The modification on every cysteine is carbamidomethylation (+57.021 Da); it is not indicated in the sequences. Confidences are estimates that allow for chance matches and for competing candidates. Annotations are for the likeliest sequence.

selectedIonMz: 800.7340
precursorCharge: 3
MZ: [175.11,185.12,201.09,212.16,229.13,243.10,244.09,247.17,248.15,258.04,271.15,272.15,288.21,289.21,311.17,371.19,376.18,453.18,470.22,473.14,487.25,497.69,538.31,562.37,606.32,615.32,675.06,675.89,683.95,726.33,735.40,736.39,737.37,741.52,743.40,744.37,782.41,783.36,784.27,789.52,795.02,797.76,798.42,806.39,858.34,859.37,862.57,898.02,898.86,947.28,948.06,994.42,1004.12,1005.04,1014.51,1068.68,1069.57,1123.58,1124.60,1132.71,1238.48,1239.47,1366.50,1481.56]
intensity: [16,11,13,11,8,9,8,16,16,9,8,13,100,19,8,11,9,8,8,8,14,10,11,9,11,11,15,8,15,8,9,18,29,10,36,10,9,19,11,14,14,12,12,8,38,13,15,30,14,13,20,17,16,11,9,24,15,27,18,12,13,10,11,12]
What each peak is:
y1+	185.12
y2+	272.15
y4+	487.25
y5+	615.32
y6+	743.40
y7+	858.34
y8+	994.42
y9+	1123.58
y9++	562.37
y10+	1238.48
y11+	1366.50
y11++	683.95
y12+	1481.56
y12++	741.52
y13++	797.76
y14++	862.57
y15++	898.02
y17++	1004.12
y18++	1068.68
y19++	1132.71
b5+	606.32
b7+	806.39
b17++	1014.51
y4-NH3+	470.22
y6-NH3+	726.33
b2-H2O+	247.17
b3-H2O+	376.18
precursor-H2O+++	795.02
y6+ isotope	744.37
y7+ isotope	859.37
y9+ isotope	1124.60
y10+ isotope	1239.47
Hits:
  K[+8.0142]QELVAELDQDEK[+8.0142]DQQNTSR[+10.0083] - 99%
Modifications: a heavy SILAC label on K1, a heavy SILAC label on K13 and a heavy SILAC label on R20; Molecular formula: C78[13C]18H160N22[15N]8O40; Error: +1.1 ppm; Explained intensity: 50%; Bond coverage: 18 of 19; Source protein: Mitogen-activated protein kinase kinase kinase 7 (MAP3K7, O43318); Residues: 547-566; Precursor neutral mass: 2399.180 Da; Residues whose order the peaks leave open: L4-V5

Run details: The biological source of the sample is Homo sapiens. Analysis was carried out on Orbitrap Fusion. Fragments were measured at unit resolution, so match them within 0.5 m/z.